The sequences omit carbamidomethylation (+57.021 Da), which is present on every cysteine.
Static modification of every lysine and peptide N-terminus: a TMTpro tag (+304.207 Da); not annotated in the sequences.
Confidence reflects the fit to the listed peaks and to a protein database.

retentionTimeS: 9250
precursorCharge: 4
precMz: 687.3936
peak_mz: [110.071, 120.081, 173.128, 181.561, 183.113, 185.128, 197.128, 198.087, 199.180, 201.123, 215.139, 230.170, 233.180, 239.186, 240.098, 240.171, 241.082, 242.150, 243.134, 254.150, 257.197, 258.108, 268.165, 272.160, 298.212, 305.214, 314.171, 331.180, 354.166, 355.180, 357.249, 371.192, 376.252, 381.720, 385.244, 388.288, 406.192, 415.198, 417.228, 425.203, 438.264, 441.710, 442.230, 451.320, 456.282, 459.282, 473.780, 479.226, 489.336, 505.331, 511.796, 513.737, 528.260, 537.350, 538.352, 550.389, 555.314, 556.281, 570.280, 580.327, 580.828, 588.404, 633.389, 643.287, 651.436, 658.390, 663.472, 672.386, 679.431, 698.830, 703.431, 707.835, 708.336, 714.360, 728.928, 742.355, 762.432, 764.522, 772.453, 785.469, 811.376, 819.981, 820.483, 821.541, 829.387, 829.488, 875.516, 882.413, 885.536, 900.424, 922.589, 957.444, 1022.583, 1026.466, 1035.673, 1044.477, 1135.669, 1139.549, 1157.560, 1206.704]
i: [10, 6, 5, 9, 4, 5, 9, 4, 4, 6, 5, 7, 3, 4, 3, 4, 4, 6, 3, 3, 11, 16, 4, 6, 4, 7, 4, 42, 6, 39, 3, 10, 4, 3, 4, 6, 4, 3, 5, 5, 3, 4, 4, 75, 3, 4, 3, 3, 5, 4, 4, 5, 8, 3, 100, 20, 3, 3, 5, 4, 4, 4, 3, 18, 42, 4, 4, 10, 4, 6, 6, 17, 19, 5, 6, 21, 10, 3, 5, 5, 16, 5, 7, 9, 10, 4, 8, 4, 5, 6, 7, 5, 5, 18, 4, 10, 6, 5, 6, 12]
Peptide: SLQELFLAHILSPWGAEVK [90%]
Modified residues: only the fixed ones | Molecular formula: C117[13C]14H206N26[15N]4O33 | Precursor error: -9.5 ppm | Matched intensity: 27% | Cleavages seen: 13 of 18 | From protein: Poly [ADP-ribose] polymerase 1 (PARP1, P09874) | Species: Homo sapiens | Measured neutral mass: 2745.545 Da | Order not fixed by the main ion series: S1-L2, S12-A16
Labelled peaks: immonium H at 110.071 | immonium F at 120.081 | internal-GAE-H2O at 240.098 | internal-GAE at 258.108 | cleaved tag at 305.214 | internal-LQE at 371.192 | y1 at 451.320 | b2 at 505.331 | y2 at 550.389 | y8-H2O^2 at 580.327 | y8-H2O^2+i at 580.828 | b3 at 633.389 | b9^2 at 672.386 | y3 at 679.431 | b10^2 at 728.928 | b4 at 762.432 | b11^2 at 785.469 | b12-H2O^2 at 819.981 | b12-H2O^2+i at 820.483 | b5 at 875.516 | b6 at 1022.583 | b7 at 1135.669 | b8 at 1206.704

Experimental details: Organism: Homo sapiens. Sample details: strain: HEK293T; material: cell lysate; extract: DBIA-labelled cysteine peptides, streptavidin enrichment. Protein digestion was performed with trypsin. These are HCD spectra acquired on Orbitrap Eclipse.